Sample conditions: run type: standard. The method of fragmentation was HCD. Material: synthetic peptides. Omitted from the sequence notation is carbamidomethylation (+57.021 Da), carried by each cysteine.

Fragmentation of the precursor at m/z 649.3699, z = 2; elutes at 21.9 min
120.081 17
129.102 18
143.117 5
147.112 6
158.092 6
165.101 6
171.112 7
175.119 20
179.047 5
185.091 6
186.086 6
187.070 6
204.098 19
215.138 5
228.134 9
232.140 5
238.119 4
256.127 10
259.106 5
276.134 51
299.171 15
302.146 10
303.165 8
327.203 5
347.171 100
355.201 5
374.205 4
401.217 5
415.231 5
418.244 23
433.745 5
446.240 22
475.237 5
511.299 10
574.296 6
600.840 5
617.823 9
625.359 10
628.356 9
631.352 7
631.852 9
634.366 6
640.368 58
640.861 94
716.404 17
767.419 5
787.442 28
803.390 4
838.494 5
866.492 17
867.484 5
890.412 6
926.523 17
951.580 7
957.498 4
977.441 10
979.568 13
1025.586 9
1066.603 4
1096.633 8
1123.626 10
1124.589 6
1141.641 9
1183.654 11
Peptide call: PSAVRAGGAVLSGR
Certainty: secure, 99%
Mass error: -0.8 ppm; Measured neutral mass: 1296.725 Da; Stretches of unproven order: G7-A9
What each peak is: 143.117 internal AV-28 | 158.092 y1-17 | 171.112 internal AV | 175.119 y1 | 185.091 b2 | 186.086 internal AGG | 228.134 a3 | 232.140 y2 | 238.119 b3-18 | 256.127 b3 | 302.146 y3-17 | 327.203 a4 | 355.201 b4 | 415.231 y4-17 | 433.745 b10(2+) | 511.299 b5 | 600.840 y13(2+) | 640.368 precursor-18(2+) | 640.861 precursor-17(2+) | 716.404 y8 | 767.419 b9 | 787.442 y9 | 838.494 a10 | 866.492 b10 | 926.523 y10-17 | 979.568 b11 | 1025.586 y11-17 | 1066.603 b12 | 1096.633 y12-17 | 1123.626 b13 | 1183.654 y13-17